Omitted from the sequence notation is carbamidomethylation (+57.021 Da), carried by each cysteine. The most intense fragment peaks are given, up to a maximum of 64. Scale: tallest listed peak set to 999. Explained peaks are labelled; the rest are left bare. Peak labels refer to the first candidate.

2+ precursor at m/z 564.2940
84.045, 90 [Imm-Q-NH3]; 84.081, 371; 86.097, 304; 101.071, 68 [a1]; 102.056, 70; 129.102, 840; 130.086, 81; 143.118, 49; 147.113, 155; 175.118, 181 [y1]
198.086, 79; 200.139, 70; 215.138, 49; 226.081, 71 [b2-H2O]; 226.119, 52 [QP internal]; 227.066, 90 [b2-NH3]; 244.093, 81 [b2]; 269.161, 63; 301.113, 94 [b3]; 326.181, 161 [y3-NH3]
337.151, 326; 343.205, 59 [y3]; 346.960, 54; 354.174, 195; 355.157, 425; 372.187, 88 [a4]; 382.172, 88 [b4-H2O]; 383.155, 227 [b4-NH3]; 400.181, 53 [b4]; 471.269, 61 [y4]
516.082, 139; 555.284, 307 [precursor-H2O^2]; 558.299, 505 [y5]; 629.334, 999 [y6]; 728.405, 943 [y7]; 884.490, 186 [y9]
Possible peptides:
1. QDGVVASQPAR: high, 99%
Monoisotopic mass: 1126.5731 Da; Error: +0.3 ppm; Matched intensity: 57%; Cleavages seen: 8 of 10; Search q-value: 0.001; Measured neutral mass: 1126.573 Da

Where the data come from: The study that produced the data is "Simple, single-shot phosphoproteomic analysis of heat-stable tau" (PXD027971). The study's record names Macaca mulatta and Rattus norvegicus. Conditions of this sample: material: dorsolateral prefrontal cortex; time: 15.5 years of age; age group: young; extract: heat-stable fraction, total lysate (unenriched). Protease used: trypsin. The mass spectrometer was Q Exactive.